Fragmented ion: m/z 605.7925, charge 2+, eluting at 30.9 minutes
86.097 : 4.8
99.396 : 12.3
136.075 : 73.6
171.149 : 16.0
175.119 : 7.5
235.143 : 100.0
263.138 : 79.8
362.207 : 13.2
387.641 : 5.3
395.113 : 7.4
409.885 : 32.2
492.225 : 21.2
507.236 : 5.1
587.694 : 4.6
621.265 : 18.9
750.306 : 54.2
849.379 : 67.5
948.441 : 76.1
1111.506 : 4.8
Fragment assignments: y1 +R = 175.119, y4 +GME = 492.225, y5 +E = 621.265, y6 +E = 750.306, y7 +V = 849.379, y8 +V = 948.441, y9 +Y = 1111.506, b2 +VY = 263.138, b3 +V = 362.207, a2 = 235.143, Imm-Y = 136.075
Likeliest peptide: VYVVEEGMER [0.99]
PTMs: none
Elemental formula: C52H83N13O18S
Monoisotopic mass: 1209.5700 Da
Precursor error: +0.4 ppm
Neutral mass: 1209.570 Da

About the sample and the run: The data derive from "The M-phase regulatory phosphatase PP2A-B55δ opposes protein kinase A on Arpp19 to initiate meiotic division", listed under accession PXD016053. The sample analysed here came from Xenopus laevis. Peptides were produced with trypsin as the protease. Instrument used: Q Exactive Plus.